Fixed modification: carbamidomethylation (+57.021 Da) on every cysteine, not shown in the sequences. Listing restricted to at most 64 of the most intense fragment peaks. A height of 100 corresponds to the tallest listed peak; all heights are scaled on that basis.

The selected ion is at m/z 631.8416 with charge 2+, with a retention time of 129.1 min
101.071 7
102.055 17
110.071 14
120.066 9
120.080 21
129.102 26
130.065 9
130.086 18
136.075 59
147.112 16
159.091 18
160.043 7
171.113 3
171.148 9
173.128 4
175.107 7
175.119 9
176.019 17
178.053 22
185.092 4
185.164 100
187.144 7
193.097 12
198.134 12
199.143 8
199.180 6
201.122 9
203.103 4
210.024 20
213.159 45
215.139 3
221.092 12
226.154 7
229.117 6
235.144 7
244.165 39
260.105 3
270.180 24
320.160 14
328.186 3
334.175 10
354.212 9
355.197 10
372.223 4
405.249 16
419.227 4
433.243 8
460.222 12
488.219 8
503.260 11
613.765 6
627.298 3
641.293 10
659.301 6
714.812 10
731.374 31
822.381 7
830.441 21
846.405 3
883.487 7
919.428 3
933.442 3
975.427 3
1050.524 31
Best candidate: VLGYVVEMQPK
Match confidence: 99%
Elemental formula: C58H95N13O16S | Error: -4.3 ppm | Intensity explained: 69% | Backbone bonds with an ion: 8 of 10 | Protein: Titin (TTN, Q8WZ42) | Location: 25171-25181 | Order not fixed by the main ion series: V1-L2, V6-E7
Peak assignments: imm(Q) = 101.071, imm(E) = 102.055, y1-H2O+ = 129.102, y1-NH3+ = 130.086, imm(Y) = 136.075, y1+ = 147.112, int(LG) = 171.113, int(VV-CO) = 171.148, a2+ = 185.164, int(GY-CO) = 193.097, int(VV) = 199.143, int(VE-CO) = 201.122, b2+ = 213.159, int(GY) = 221.092, y2-H2O+ = 226.154, int(VE) = 229.117, y2+ = 244.165, int(MQ) = 260.105, b3+ = 270.180, int(GYV) = 320.160, int(VVE) = 328.186, int(LGY) = 334.175, y3-H2O+ = 354.212, y3-NH3+ = 355.197, y3+ = 372.223, a4+ = 405.249, int(GYVV) = 419.227, b4+ = 433.243, int(VEMQ) = 488.219, y4+ = 503.260, y6+ = 731.374, y7+ = 830.441, y9+ = 1050.524

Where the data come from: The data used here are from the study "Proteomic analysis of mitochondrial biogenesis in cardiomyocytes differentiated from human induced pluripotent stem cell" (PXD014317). Species in the dataset: Homo sapiens and Mus musculus. Experimental condition: material: iPSC-derived cardiomyocytes; time: day 105 of differentiation; extract: mitochondria-enriched protein extract. The peptides come from proteins digested with trypsin. The experiment used Q Exactive as its mass spectrometer.